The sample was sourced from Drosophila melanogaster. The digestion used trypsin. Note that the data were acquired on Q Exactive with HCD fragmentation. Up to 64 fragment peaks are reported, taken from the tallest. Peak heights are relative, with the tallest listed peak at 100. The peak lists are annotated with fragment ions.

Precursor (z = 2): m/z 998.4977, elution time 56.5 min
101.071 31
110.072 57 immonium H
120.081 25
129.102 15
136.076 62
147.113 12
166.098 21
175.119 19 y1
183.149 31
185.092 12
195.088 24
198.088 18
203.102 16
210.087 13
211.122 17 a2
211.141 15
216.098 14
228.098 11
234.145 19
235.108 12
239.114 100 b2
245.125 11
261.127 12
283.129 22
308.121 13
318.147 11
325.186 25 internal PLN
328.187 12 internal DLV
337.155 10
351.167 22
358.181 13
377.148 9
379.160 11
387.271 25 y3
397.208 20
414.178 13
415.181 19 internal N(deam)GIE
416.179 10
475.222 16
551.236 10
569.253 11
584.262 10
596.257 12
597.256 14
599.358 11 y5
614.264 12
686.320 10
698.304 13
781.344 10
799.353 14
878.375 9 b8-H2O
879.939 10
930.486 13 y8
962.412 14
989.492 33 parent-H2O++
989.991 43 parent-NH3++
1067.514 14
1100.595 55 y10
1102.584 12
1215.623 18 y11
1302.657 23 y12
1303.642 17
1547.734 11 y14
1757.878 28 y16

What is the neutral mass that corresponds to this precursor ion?
It is 1994.981 Da, since (m/z − 1.00728) × 2 gives that value.

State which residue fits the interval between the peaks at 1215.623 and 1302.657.
The step is 87.034; serine (S) has residue mass 87.032 and matches it.

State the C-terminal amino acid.
Arginine, written R.

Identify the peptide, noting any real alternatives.
1. HTPLNMSN(deam)GIETTPDLVR (prob. 99%)

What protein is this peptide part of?
Cyclin-T (CycT, O96433), residues 773 to 790 (not unique: other genes encoding it, 1).

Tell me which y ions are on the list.
y1, y3, y5, y8, y10, y11, y12, y14 and y16.

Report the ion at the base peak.
The signal at m/z 239.114 is annotated b2: the first 2 residues (HT), charge 1+.

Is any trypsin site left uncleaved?
None were missed.